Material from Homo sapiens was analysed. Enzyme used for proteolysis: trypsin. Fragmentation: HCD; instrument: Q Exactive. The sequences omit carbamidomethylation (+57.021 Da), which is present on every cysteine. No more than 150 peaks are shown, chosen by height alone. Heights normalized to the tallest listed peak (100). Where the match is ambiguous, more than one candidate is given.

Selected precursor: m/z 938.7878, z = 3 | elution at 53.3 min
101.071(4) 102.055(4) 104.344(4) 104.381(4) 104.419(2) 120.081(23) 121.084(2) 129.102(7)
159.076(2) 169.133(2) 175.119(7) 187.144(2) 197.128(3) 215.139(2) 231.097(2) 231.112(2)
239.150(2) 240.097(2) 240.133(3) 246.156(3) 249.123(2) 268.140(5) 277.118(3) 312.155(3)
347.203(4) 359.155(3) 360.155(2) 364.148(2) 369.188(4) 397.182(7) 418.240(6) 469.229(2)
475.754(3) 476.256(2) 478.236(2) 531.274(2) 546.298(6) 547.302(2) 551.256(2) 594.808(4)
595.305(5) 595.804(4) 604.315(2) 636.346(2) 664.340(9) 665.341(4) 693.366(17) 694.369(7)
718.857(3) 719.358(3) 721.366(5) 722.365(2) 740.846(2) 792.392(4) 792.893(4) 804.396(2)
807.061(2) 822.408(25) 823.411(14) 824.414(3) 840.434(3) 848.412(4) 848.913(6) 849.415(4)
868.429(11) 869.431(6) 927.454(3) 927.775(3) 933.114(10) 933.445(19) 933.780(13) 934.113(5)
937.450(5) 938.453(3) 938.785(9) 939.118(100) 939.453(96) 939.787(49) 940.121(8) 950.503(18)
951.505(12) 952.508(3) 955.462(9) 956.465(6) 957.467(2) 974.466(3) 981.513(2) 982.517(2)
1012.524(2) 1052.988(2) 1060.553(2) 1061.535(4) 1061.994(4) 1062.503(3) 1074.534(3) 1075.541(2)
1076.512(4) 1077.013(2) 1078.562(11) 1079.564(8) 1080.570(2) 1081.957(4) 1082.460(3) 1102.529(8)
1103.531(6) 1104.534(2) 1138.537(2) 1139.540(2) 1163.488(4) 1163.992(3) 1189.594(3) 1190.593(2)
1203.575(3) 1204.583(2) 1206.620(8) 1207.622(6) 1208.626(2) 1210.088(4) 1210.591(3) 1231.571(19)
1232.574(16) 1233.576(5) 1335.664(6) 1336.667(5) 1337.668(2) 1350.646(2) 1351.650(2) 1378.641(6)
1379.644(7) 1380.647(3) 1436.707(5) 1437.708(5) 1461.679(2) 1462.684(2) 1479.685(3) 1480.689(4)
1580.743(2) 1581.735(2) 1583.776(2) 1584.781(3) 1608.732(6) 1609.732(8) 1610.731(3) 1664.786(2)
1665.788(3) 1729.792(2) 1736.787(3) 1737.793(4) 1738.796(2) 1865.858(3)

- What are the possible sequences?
  1. [Gln->pyro-Glu]-QREPGLGFSFEFTEQQKEFQATAR 0.99

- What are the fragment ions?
  101.07 -> Imm-Q; 102.06 -> Imm-E; 120.08 -> Imm-F; 121.08 -> Imm-F isotope; 175.12 -> y1; 231.10 -> internal TE; 231.11 -> internal FT-H2O; 246.16 -> y2; 249.12 -> internal FT; 268.14 -> b2; 277.12 -> internal FE; 347.20 -> y3; 359.16 -> internal TEQ; 364.15 -> internal SFE; 369.19 -> a3; 397.18 -> b3; 418.24 -> y4; 469.23 -> b9-H2O²⁺; 475.75 -> y8²⁺; 476.26 -> y8²⁺ isotope; 478.24 -> b9²⁺; 531.27 -> y9-NH3²⁺; 546.30 -> y5; 547.30 -> y5 isotope; 551.26 -> b5; 594.81 -> y10-H2O²⁺; 595.31 -> y10-NH3²⁺; 595.80 -> y10-NH3²⁺ isotope; 636.35 -> a6; 664.34 -> b6; 665.34 -> b6 isotope; 693.37 -> y6; 694.37 -> y6 isotope; 718.86 -> y12²⁺; 719.36 -> y12²⁺ isotope; 721.37 -> b7; 722.37 -> b7 isotope; 792.39 -> y13²⁺; 792.89 -> y13²⁺ isotope; 804.40 -> y7-H2O; 822.41 -> y7; 823.41 -> y7 isotope; 824.41 -> y7 2nd isotope; 840.43 -> a8; 868.43 -> b8; 869.43 -> b8 isotope; 933.11 -> prec-NH3³⁺; 933.45 -> prec-NH3³⁺ isotope; 933.78 -> prec-NH3³⁺ 2nd isotope; 934.11 -> prec-NH3³⁺ 3rd isotope; 938.79 -> prec³⁺; 950.50 -> y8; 951.51 -> y8 isotope; 952.51 -> y8 2nd isotope; 955.46 -> b9; 956.47 -> b9 isotope; 957.47 -> b9 2nd isotope; 1052.99 -> b18-NH3²⁺; 1060.55 -> y9-H2O; 1061.54 -> y9-NH3; 1074.53 -> a10; 1075.54 -> a10 isotope; 1078.56 -> y9; 1079.56 -> y9 isotope; 1080.57 -> y9 2nd isotope; 1102.53 -> b10; 1103.53 -> b10 isotope; 1104.53 -> b10 2nd isotope; 1189.59 -> y10-NH3; 1190.59 -> y10-NH3 isotope; 1203.58 -> a11; 1204.58 -> a11 isotope; 1206.62 -> y10; 1207.62 -> y10 isotope; 1208.63 -> y10 2nd isotope; 1231.57 -> b11; 1232.57 -> b11 isotope; 1233.58 -> b11 2nd isotope; 1335.66 -> y11; 1336.67 -> y11 isotope; 1337.67 -> y11 2nd isotope; 1350.65 -> a12; 1351.65 -> a12 isotope; 1378.64 -> b12; 1379.64 -> b12 isotope; 1380.65 -> b12 2nd isotope; 1436.71 -> y12; 1437.71 -> y12 isotope; 1461.68 -> b13-H2O; 1462.68 -> b13-H2O isotope; 1479.69 -> b13; 1480.69 -> b13 isotope; 1580.74 -> a14; 1581.74 -> a14 isotope; 1583.78 -> y13; 1584.78 -> y13 isotope; 1608.73 -> b14; 1609.73 -> b14 isotope; 1610.73 -> b14 2nd isotope; 1736.79 -> b15; 1737.79 -> b15 isotope; 1738.80 -> b15 2nd isotope